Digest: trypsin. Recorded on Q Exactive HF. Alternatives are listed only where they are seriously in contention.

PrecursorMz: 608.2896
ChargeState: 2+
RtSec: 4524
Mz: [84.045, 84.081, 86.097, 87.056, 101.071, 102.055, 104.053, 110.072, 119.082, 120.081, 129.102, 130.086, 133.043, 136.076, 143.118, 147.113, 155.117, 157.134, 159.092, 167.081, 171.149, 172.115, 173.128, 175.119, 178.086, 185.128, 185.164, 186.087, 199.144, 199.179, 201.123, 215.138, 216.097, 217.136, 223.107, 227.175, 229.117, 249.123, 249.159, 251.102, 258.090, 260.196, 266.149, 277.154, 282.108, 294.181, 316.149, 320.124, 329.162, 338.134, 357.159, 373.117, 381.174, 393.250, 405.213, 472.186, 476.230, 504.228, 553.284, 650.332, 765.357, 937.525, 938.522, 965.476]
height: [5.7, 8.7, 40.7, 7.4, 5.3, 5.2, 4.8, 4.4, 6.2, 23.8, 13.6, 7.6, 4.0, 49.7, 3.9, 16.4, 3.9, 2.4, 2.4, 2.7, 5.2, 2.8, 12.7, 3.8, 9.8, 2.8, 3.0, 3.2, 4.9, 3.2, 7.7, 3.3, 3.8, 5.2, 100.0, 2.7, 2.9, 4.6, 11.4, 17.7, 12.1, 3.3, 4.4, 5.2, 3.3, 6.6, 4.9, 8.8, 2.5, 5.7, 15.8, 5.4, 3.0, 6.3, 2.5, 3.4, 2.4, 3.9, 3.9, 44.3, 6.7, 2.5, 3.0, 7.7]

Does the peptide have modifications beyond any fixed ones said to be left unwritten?
Yes, specifically carbamidomethylation on C7.

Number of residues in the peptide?
It has 10 residues.

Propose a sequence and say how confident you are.
  SYSIDPC(+57.02)VFK 99%

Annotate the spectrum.
* 84.081 = Imm-K-NH3
* 86.097 = Imm-L/I
* 120.081 = Imm-F
* 129.102 = y(1)-H2O
* 130.086 = y(1)-NH3
* 133.043 = Imm-C(cam)
* 136.076 = Imm-Y
* 147.113 = y(1)
* 173.128 = int SI-CO
* 201.123 = int SI
* 223.107 = a(2)
* 229.117 = int ID
* 251.102 = b(2)
* 258.090 = int PC(+57.02)
* 277.154 = y(2)-NH3
* 294.181 = y(2)
* 316.149 = int SID
* 320.124 = b(3)-H2O
* 338.134 = b(3)
* 357.159 = int PC(+57.02)V
* 373.117 = int DPC(+57.02)
* 393.250 = y(3)
* 472.186 = int DPC(+57.02)V
* 504.228 = int PC(+57.02)VF
* 553.284 = y(4)
* 650.332 = y(5)
* 765.357 = y(6)
* 965.476 = y(8)

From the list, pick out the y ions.
y1, y2, y3, y4, y5, y6 and y8.

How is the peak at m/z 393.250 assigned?
The ion y(3) accounts for m/z 393.250: the last 3 residues (VFK), charge 1+.

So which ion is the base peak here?
The ion a(2) accounts for m/z 223.107: the first 2 residues (SY), charge 1+, minus CO.